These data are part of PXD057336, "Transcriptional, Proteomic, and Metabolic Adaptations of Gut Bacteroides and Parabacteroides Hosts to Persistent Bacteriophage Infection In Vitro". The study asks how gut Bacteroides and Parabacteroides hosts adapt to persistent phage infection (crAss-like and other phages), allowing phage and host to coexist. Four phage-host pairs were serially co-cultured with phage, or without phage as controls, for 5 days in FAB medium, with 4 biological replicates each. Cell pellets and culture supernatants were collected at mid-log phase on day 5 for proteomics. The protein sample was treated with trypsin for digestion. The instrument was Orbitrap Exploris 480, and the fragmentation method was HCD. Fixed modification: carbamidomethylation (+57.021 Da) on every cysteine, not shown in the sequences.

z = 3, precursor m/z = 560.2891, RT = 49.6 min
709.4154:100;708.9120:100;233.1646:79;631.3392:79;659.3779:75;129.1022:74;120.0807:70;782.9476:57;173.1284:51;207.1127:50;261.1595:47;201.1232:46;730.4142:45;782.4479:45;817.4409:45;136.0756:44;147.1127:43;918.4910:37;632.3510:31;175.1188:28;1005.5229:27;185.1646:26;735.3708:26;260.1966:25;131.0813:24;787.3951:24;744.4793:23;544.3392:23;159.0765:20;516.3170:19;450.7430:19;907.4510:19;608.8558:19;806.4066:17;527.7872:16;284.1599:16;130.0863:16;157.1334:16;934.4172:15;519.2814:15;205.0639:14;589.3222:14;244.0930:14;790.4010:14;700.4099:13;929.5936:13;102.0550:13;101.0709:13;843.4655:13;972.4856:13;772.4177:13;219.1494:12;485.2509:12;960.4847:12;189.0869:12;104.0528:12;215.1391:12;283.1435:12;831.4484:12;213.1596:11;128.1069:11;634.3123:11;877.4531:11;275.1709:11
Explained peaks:
147.1127	y1
260.1966	y2
735.3708	y6
806.4066	y7
907.4510	y8
790.4010	y15^2
201.1232	b2
772.4177	b8
129.1022	y1-18
130.0863	y1-17
173.1284	a2
101.0709	imm(Q)
104.0528	imm(M)
Call: VTGTKDGITATQMDIK
Match confidence: good
Next best: none
Modified residues: none
Chemical formula: C70H123N19O26S
Calculated monoisotopic mass: 1677.8607 Da
Matched intensity: 20%
Cleavages seen: 7 of 15
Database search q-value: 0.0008
Neutral mass: 1677.845 Da
Residues whose order the peaks leave open: G3-I8, T11-D14
Probably mixed in: LSTSVDGALGAK, charge 2, m/z 559.81; its peaks: y3 275.1709, y6 516.3170, y7 631.3392, y9 817.4409, y10 918.4910, y11 1005.5229